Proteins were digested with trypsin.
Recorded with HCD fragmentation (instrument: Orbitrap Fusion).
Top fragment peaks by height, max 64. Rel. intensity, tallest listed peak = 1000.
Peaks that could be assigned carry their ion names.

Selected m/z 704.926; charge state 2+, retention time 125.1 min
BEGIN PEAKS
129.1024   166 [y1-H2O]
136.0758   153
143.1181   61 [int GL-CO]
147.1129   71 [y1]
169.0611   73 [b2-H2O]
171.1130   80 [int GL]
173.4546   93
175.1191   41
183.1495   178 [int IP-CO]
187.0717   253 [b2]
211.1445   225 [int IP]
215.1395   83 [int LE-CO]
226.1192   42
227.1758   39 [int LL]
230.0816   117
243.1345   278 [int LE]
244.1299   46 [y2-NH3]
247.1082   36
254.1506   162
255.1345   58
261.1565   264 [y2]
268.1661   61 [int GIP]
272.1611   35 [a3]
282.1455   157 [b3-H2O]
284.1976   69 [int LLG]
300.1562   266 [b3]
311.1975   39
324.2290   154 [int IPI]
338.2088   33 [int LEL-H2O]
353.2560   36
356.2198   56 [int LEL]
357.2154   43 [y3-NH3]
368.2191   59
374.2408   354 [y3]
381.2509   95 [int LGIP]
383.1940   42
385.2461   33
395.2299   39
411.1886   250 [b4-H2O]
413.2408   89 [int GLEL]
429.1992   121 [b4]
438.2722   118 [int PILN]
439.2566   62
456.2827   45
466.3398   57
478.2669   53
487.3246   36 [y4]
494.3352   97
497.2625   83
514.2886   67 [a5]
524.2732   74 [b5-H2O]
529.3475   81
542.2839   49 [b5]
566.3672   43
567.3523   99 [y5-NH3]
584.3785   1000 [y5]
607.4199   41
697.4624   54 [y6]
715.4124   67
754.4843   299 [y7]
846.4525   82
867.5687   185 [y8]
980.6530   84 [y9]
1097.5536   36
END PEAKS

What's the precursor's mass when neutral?
By the relation M = (m/z − 1.00728) × 2, M is 1407.837 Da.

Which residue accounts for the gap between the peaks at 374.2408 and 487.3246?
The separation is 113.0838, consistent with leucine or isoleucine (L/I) at residue mass 113.0841.

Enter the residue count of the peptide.
Number of residues: 13.

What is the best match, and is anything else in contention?
EGLELLGIPILNK - 99%
Likely interfering peptide: YM(ox)GYKPSPLSGFDLFNHMADIVAAR (4+), giving y1 175.1191, y5 529.3475, y7 715.4124, y8 846.4525, y10 1097.5536